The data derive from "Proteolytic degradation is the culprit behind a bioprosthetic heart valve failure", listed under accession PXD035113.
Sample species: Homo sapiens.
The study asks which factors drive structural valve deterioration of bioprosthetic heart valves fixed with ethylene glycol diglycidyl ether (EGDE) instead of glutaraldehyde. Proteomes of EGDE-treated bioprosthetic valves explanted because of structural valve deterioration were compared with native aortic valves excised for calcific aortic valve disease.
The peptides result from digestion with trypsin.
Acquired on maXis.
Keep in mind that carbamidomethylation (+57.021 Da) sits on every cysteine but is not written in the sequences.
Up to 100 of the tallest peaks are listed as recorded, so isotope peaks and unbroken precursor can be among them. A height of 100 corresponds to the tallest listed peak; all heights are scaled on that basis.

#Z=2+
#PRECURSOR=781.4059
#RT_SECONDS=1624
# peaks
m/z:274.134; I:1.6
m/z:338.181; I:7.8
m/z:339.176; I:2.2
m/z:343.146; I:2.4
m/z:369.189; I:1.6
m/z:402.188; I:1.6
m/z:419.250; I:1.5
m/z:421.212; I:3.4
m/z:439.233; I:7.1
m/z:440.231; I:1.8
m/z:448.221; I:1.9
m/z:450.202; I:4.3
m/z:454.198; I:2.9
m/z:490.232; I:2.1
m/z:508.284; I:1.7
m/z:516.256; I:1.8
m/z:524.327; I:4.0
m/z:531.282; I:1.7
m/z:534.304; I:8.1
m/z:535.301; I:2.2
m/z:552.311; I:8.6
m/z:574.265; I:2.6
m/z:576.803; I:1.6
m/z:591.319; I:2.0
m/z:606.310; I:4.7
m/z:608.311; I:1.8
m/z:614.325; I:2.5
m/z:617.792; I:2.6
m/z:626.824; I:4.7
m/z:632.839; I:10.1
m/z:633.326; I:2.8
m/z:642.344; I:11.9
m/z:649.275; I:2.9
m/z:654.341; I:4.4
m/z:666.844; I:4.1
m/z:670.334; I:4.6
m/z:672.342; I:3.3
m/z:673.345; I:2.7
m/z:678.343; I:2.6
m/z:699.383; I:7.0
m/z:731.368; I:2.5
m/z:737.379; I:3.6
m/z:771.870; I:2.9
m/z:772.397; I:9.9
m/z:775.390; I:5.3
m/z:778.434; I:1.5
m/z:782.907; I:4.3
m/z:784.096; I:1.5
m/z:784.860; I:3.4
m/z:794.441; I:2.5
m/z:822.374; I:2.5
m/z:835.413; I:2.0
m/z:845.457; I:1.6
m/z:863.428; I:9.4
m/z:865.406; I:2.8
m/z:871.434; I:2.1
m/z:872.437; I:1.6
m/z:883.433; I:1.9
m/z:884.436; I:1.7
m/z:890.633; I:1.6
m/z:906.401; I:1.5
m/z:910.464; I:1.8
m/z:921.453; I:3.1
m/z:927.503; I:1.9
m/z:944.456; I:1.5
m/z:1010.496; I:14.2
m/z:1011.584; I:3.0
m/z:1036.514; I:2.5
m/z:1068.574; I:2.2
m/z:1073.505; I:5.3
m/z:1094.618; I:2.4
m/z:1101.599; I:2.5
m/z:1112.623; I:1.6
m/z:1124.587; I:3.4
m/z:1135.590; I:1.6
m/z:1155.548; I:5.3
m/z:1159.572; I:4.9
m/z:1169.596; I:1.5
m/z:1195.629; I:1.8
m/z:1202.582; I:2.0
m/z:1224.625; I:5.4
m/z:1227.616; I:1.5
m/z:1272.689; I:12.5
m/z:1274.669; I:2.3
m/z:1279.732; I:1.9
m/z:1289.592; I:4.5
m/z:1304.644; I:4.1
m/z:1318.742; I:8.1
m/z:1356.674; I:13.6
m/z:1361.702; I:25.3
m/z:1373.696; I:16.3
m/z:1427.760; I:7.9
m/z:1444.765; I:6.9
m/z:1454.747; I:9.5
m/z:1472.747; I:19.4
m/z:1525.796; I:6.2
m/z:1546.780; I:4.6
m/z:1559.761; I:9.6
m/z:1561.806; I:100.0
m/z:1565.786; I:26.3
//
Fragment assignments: [(450.202, "y(4)"), (863.428, "y(8)"), (1010.496, "y(9) +F"), (1224.625, "y(11) +TL"), (1361.702, "y(12) +H"), (338.181, "b(3) +SLH"), (439.233, "b(4) +T"), (552.311, "b(5) +L"), (699.383, "b(6) +F"), (871.434, "b(8) +GD"), (1112.623, "b(10) +KL"), (1373.696, "b(12) +CT"), (1472.747, "b(13) +V"), (672.342, "y(12)-H2O 2+"), (421.212, "b(4)-H2O"), (534.304, "b(5)-H2O"), (1094.618, "b(10)-H2O"), (1356.674, "b(12)-NH3"), (678.343, "b(12)-H2O 2+"), (1454.747, "b(13)-H2O"), (1444.765, "a(13)"), (772.397, "precursor-H2O 2+"), (1561.806, "precursor"), (448.221, "internal FGDK"), (872.437, "b(8) iso1")]
Rank 1: SLHTLFGDKLCTVA
Match confidence: confident, 99%
Modified residues: only the fixed ones; Chemical formula: C69H112N18O21S; Monoisotopic mass: 1560.7970 Da; Error: +0.1 ppm; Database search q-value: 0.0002; Protein: Albumin (ALB, P02768); Specificity: one end was not made by the enzyme